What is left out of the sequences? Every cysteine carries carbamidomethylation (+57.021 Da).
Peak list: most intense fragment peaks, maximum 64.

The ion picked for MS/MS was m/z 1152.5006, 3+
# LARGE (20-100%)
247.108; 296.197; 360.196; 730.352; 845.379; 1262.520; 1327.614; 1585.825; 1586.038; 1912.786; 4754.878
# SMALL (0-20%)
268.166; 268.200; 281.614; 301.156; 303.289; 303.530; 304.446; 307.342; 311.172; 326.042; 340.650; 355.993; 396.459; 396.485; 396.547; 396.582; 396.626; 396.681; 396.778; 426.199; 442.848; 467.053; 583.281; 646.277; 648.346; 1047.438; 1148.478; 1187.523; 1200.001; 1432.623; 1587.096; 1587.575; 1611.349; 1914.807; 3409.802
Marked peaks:
- 360.196: b3
- 247.108: b2
- 1262.520: y11
- 730.352: y6
- 296.197: b3-CH4SO
- 845.379: y7
- 426.199: internal PGGVD
- 1432.623: y13
- 1047.438: y9
- 1148.478: y10
- 583.281: y5
- 311.172: internal PGGV
- 268.166: internal IPG
Sequence: M[Oxidation]VIPGGVDPHTCFDSSCFGLNTSDDFYSGTR
Confidence: 90%
Precursor mass error: +7.5 ppm
Matched intensity: 45%
Precursor neutral mass: 3454.480 Da

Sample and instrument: Origin (species): Schistosoma mansoni. The sample: material: esophageal fragment; time: adult, 45 days after mouse infection. Digestion: trypsin.